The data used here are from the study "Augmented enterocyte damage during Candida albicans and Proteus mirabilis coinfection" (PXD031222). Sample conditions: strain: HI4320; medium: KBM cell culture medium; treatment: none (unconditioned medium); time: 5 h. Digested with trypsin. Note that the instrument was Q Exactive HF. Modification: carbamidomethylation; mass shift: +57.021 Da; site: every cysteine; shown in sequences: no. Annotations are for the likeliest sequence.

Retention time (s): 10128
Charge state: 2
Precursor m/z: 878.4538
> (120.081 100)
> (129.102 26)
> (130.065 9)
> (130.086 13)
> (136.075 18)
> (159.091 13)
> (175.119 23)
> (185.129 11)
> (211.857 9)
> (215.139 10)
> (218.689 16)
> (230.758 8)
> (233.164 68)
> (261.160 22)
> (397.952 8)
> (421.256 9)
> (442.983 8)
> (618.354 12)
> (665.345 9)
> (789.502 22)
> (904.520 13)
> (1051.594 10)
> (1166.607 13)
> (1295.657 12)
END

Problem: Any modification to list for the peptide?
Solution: Modifications to report: none.

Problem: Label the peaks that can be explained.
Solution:
175.119 y1
421.256 y3
789.502 y7
904.520 y8
1051.594 y9
1166.607 y10
1295.657 y11
261.160 b2
233.164 a2
185.129 int AI
120.081 imm. F

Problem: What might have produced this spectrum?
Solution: FLEAEDFDAAIIFVR
How sure: almost certain

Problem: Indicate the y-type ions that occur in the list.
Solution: y1, y3, y7, y8, y9, y10 and y11.

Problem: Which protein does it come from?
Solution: ATP-dependent RNA helicase DeaD (deaD, B4F2C5, Proteus mirabilis), residues 245 to 259.

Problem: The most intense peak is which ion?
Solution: The ion imm. F gives the peak at m/z 120.081; it corresponds to the immonium ion of phenylalanine.

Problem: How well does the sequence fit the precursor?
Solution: Compared with the calculated m/z (878.4512), the error amounts to +2.9 ppm.